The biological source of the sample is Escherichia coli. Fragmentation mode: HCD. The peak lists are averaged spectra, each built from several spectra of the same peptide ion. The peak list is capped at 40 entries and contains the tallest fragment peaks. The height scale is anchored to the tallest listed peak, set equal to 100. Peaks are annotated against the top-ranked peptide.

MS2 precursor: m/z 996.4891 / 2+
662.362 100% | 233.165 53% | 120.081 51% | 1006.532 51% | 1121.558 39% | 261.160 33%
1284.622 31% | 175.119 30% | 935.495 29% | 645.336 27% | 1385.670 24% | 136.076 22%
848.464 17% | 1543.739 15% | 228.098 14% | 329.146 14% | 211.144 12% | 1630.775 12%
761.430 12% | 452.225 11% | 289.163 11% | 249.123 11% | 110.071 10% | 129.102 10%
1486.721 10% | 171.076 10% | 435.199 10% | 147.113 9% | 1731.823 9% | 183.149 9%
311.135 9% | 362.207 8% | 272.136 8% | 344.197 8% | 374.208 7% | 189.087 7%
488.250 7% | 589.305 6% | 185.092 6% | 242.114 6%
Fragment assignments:
  175.119 y1 +R
  289.163 y2 +N
  452.225 y3 +Y
  662.362 y5 +PL
  761.430 y6 +V
  848.464 y7 +S
  935.495 y8 +S
  1006.532 y9 +A
  1121.558 y10 +D
  1284.622 y11 +Y
  1385.670 y12 +T
  1486.721 y13 +T
  1543.739 y14 +G
  1630.775 y15 +S
  1731.823 y16 +T
  261.160 b2 +LF
  362.207 b3 +T
  272.136 y2-NH3
  435.199 y3-NH3
  645.336 y5-NH3
  344.197 b3-H2O
  488.250 b5-H2O
  233.165 a2
  171.076 internal-TS-H2O
  183.149 internal-PL-CO
  189.087 internal-TS
  211.144 internal-PL
  249.123 internal-FT
  374.208 internal-PLY
  120.081 imm. F
  136.076 imm. Y
Candidates:
1) LFTSGTTYDASSVPLYNR | 0.99
PTMs: none | Formula: C89H134N22O30 | Cleavages seen: 15 of 17 | Taxon: Escherichia coli | Stretches of unproven order: L1-F2, P14-L15